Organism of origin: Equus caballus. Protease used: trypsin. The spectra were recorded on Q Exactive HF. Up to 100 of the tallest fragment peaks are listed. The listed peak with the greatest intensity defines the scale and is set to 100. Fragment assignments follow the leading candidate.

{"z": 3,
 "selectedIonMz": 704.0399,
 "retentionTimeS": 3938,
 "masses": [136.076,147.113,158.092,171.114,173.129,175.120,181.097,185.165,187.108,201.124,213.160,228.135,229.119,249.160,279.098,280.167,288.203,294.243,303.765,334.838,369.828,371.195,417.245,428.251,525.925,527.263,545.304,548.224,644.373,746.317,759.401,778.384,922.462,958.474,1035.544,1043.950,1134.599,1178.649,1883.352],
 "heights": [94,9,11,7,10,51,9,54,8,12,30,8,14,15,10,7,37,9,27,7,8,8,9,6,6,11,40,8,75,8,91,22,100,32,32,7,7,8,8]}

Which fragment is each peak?
175.120 y1 +R
288.203 y2 +L
417.245 y3 +E
545.304 y4 +Q
644.373 y5 +V
759.401 y6 +D
922.462 y7 +Y
1035.544 y8 +L
213.160 b2 +VI
778.384 b7
158.092 y1-NH3
371.195 y6-H2O++
958.474 b9-H2O
185.165 a2
171.114 LG internal
173.129 TV-CO internal
201.124 TV internal
228.135 VQ internal
279.098 YD internal
136.076 imm Y

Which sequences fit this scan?
* VILGM[Oxidation]M[Oxidation]TPTVLYDVQELR (99%)

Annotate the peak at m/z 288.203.
m/z 288.203 is identified as y2, representing the last 2 residues (LR), charge 1+.